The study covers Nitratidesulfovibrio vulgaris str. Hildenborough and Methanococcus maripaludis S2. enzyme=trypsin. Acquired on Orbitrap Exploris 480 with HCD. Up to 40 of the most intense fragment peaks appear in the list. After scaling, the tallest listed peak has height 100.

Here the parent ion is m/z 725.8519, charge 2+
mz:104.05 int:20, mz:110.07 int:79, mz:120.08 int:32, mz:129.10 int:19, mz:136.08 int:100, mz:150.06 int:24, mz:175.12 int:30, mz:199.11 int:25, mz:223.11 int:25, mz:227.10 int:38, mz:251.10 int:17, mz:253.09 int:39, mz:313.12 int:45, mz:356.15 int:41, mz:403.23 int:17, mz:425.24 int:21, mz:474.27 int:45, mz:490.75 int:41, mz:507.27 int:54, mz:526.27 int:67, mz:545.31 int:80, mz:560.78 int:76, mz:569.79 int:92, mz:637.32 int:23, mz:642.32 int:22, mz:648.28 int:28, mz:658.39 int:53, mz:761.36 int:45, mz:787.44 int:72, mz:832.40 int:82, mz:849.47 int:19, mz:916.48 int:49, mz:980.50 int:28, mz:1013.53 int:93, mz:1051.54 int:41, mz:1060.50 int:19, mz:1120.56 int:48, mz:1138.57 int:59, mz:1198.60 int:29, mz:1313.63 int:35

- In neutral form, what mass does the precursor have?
  Applying (m/z − 1.00728) × 2 yields 1449.689 Da.

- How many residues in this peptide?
  Number of residues: 12.

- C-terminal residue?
  Methionine, written M.

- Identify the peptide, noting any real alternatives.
  HDVLRDIMASYM
Assignment confidence: 99%

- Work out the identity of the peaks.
  - 104.05: immonium M
- 110.07: immonium H
- 136.08: immonium Y
- 150.06: y1
- 223.11: int SY-28
- 251.10: int SY
- 253.09: b2
- 313.12: y2
- 425.24: b7^2
- 490.75: b8^2
- 526.27: b9^2
- 560.78: b10-18^2
- 569.79: b10^2
- 642.32: b11-18^2
- 849.47: b7
- 980.50: b8
- 1051.54: b9
- 1120.56: b10-18
- 1138.57: b10
- 1198.60: y10
- 1313.63: y11
Another precursor seems to contribute: FDFTHIAPMTPEELAAVER, 3+, precursor 725.36. Ions: y1 175.12, y3 403.23, y4 474.27, y5 545.31, b5 648.28, y6 658.39, b6 761.36, y7 787.44, b7 832.40, y8 916.48, y9 1013.53, b9 1060.50